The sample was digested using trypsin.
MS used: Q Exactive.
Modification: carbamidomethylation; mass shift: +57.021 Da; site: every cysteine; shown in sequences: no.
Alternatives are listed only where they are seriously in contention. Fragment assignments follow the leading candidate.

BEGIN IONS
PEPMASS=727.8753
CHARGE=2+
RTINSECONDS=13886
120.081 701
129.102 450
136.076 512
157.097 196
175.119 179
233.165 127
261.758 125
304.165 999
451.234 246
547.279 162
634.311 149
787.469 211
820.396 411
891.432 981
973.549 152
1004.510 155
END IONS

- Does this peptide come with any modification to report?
  Yes, it is modified: carbamylation on the N-terminus.

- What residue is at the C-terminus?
  Arginine, symbol R.

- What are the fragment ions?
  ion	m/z
y1 +R	175.119
y5	547.279
y6 +S	634.311
y7 +W	820.396
y8 +A	891.432
y9 +I	1004.510
b1 +(carb)-I	157.097
b2 +F	304.165
b3 +F	451.234
a1	129.102
imm(F)	120.081

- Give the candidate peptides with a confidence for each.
  (carb)-IFFIAWSPSTSR (probable)